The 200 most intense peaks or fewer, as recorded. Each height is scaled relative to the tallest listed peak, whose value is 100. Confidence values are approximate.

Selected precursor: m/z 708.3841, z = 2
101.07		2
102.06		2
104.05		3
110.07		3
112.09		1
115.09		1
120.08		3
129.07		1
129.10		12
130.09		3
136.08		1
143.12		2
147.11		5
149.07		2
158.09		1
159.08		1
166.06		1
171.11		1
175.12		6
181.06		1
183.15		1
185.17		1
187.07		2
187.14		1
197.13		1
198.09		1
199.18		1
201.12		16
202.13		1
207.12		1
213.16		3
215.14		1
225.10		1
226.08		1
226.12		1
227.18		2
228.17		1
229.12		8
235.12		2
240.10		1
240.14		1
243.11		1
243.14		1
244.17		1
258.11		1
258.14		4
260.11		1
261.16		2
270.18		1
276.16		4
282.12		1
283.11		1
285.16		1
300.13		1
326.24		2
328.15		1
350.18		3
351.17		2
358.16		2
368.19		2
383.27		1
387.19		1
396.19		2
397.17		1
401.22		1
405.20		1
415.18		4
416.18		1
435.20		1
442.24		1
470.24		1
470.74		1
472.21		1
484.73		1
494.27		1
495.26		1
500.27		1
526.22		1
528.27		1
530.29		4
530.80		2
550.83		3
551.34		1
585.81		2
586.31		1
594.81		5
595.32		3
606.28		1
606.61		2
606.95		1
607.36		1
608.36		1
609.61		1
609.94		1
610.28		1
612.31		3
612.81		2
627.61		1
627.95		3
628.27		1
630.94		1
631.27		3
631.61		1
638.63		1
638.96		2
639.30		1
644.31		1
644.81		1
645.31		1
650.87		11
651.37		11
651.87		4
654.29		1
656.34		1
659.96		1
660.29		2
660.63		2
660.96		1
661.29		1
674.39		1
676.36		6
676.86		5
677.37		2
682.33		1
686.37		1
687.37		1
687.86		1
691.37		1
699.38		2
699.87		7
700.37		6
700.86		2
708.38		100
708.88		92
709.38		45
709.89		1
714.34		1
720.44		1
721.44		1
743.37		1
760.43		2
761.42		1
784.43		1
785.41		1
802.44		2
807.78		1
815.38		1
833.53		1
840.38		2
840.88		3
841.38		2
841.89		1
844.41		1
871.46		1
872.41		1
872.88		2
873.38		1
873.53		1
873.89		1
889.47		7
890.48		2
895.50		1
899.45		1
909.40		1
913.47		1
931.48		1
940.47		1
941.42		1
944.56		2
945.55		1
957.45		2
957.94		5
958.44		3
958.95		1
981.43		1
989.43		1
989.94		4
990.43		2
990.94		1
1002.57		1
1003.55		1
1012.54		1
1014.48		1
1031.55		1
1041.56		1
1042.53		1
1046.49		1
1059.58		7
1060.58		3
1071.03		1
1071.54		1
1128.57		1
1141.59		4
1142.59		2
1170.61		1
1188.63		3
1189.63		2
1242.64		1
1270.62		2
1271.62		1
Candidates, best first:
1. DAERAISTLNGLR [99%]
Modifications: none
Formula: C58H102N20O21
Protein: ELAV-like protein 1 (Elavl1, P70372)
Protein positions: 73-85
Taxon: Mus musculus
Neutral mass: 1414.754 Da
Fragment annotation: 175.12: y1 | 760.43: y7 | 550.83: y10 2+ | 650.87: y12 2+ | 187.07: b2 | 472.21: b4 | 743.37: b7 | 844.41: b8 | 1071.54: b10 | 1128.57: b11 | 158.09: y1-NH3 | 442.24: y4-NH3 | 526.22: b5-NH3 | 940.47: b9-NH3 | 159.08: a2 | 699.38: precursor-H2O 2+ | 699.87: precursor-NH3 2+ | 708.38: precursor 2+ | 102.06: immonium E | 112.09: immonium R-NH3 | 651.37: y12 2+ isotope | 651.87: y12 2+ 2nd isotope | 700.37: precursor-NH3 2+ isotope | 708.88: precursor 2+ isotope | 709.38: precursor 2+ 2nd isotope

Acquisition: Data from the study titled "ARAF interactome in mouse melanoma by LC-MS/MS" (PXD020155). Source species: Mus musculus. Experimental condition: strain: NRAS-mutated mouse melanoma cells; material: cultured melanoma cells; medium: HAM F-12 with 10% fetal bovine serum; extract: anti-ARAF immunoprecipitation, on-bead tryptic digest. Digestion was done with trypsin. Fragmentation: HCD; instrument: Q Exactive HF-X.